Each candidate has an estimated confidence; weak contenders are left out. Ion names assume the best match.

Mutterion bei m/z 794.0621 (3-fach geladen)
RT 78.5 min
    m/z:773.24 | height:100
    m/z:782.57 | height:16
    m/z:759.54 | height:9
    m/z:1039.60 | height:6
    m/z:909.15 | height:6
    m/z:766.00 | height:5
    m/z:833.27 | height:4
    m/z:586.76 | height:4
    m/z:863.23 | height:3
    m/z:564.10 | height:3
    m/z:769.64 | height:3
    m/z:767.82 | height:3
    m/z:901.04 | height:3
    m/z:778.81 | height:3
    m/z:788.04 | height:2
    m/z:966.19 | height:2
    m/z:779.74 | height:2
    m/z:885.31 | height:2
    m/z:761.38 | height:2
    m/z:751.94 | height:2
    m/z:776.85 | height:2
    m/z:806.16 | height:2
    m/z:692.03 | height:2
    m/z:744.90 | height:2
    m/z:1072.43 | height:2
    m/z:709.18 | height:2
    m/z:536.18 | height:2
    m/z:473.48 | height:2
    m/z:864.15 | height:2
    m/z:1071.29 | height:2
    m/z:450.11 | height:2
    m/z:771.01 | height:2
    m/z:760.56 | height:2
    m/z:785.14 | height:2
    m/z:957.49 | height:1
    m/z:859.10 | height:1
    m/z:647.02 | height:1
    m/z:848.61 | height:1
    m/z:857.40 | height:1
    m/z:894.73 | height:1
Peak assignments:
564.10,y4
863.23,y7 +GNQ
885.31,b6
759.54,b11(2+)
1039.60,b16(2+)
778.81,b12-H2O(2+)
864.15,y7 13C
Potential peptides:
1. (tmt)-LLESVNWTEDTGNQNFQR (probable)
PTMs: a TMT 6/10/11-plex tag on the N-terminus | Molecular formula: C100[13C]4H159N28[15N]O35 | Mass error: -0.6 ppm | Protein's organism: Mus musculus | Observed mass: 2379.164 Da | Order taken from the database: L1-N6, W7-T11, G12-Q14, N15-F16, Q17-R18

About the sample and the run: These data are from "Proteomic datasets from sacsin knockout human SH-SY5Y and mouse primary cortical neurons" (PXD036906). The specimen is from Mus musculus. Proteins were digested with trypsin. Fragmentation mode: CID. The fragment scans are low resolution (about ±0.5 m/z).